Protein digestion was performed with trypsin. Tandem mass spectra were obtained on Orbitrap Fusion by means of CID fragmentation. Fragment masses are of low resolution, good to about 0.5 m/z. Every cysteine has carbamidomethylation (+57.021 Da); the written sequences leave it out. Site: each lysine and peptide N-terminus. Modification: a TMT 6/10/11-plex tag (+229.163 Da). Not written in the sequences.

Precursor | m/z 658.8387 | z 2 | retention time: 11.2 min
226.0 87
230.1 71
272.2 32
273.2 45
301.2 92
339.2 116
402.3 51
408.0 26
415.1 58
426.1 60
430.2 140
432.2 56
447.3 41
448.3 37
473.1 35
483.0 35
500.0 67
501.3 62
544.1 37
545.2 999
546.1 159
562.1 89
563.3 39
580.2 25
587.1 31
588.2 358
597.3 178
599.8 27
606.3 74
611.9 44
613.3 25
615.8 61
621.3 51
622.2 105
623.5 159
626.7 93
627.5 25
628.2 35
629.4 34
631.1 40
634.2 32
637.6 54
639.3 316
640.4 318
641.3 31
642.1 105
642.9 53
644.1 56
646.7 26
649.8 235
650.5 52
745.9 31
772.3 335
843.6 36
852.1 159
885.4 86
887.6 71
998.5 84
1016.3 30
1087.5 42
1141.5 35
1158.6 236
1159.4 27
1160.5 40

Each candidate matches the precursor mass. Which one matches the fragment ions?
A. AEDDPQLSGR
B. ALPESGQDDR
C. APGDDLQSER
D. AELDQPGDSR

Option: A; peptide: AEDDPQLSGR.

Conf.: 0.98
Annotation: [(273.2, "a1"), (301.2, "b1"), (402.3, "a2"), (415.1, "y4-NH3"), (430.2, "b2"), (432.2, "y4"), (545.2, "b3"), (546.1, "b3 isotope"), (639.3, "y6-H2O"), (649.8, "parent-H2O++"), (772.3, "y7"), (885.4, "b6"), (998.5, "b7")]